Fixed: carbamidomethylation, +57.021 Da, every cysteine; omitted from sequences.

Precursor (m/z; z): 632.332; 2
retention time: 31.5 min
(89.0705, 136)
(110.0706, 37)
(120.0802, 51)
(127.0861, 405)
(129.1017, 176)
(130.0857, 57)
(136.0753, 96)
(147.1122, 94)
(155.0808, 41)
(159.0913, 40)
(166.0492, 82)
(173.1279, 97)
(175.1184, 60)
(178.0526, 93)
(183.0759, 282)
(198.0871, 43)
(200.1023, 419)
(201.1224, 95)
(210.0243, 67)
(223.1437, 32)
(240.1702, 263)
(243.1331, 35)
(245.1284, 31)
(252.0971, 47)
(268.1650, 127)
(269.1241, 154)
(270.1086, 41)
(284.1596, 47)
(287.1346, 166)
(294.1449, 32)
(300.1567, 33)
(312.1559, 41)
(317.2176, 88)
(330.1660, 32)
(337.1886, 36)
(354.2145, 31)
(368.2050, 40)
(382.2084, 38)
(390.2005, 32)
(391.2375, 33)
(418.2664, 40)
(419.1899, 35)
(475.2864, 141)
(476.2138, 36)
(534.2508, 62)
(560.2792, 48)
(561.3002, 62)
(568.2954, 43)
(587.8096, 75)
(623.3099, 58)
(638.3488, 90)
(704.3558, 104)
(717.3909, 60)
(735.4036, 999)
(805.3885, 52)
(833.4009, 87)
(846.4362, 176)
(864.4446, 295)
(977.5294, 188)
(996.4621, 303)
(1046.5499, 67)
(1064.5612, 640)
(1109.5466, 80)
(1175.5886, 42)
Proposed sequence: AQSLEPYGTGLK
Confidence: secure, 99%
Close rivals: n/a
PTMs: none; Molecular formula: C56H90N14O19; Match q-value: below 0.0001; Protein match: KN motif and ankyrin repeat domain-containing protein 2 (Kank2, Q8BX02); Residues: 356-367; Taxon: Mus musculus; Observed mass: 1262.649 Da; Stretches of unproven order: A1-Q2, G10-L11
Peaks accounted for:
| m/z | ion |
|---|---|
| 735.4036 | y7+ |
| 1064.5612 | y10+ |
| 200.1023 | b2+ |
| 864.4446 | y8+ |
| 183.0759 | b2-NH3+ |
| 977.5294 | y9+ |
| 846.4362 | y8-H2O+ |
| 129.1017 | y1-H2O+ |
| 287.1346 | b3+ |
| 269.1241 | b3-H2O+ |
| 475.2864 | y5+ |
| 173.1279 | int. SL-CO |
| 136.0753 | immonium Y |
| 201.1224 | int. SL |
| 147.1122 | y1+ |
| 638.3488 | y6+ |
| 317.2176 | y3+ |
| 587.8096 | y11-H2O++ |
| 1046.5499 | y10-H2O+ |
| 717.3909 | y7-H2O+ |
| 130.0857 | y1-NH3+ |
| 1175.5886 | y11-NH3+ |
| 312.1559 | int. SLE-H2O |
| 270.1086 | b3-NH3+ |
| 368.2050 | y7++ |
| 418.2664 | y4+ |
| 382.2084 | b4-H2O+ |
| 476.2138 | int. PYGTG |
| 243.1331 | int. LE |
| 419.1899 | int. PYGT |
| 330.1660 | int. SLE |

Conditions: The sample originates from Mus musculus. Experimental condition: material: keratinocytes; genotype: Cre-inducible TurboID-MAP3K1 transgenic. The digest was prepared with trypsin. Fragmentation was carried out by HCD, with Orbitrap Eclipse as the instrument.